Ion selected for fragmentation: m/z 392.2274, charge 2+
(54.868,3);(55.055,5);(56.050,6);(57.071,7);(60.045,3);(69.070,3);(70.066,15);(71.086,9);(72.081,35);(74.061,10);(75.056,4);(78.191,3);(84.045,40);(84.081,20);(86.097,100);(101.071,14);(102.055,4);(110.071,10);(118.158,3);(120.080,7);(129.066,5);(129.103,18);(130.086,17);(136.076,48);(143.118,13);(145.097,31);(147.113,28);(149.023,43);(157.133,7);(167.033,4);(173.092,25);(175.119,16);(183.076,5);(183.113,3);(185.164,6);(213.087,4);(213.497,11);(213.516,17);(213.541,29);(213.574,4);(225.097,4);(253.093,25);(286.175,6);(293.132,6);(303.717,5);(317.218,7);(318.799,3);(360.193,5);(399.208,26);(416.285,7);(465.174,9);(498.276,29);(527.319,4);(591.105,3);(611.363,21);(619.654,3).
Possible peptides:
  TAIVSHR: 0.80
  another sequence or form: 0.20
Observed mass: 782.440 Da
Fragment assignments:
- imm. S, 60.045
- imm. V, 72.081
- a1, 74.061
- imm. L/I, 86.097
- imm. H, 110.071
- a2, 145.097
- b2, 173.092
- y1, 175.119
- b3, 286.175
- y3, 399.208
- y4, 498.276
- y5, 611.363

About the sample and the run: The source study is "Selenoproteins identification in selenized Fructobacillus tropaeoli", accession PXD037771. Source species: Fructobacillus tropaeoli. Experimental condition: strain: CRL 2034; material: cell-free extract; medium: MRSf; time: 24 h growth; extract: size-exclusion chromatography selenium peak fraction, trypsin digest. Digestion protease: trypsin. MS2 spectra: HCD, acquired on Q Exactive HF.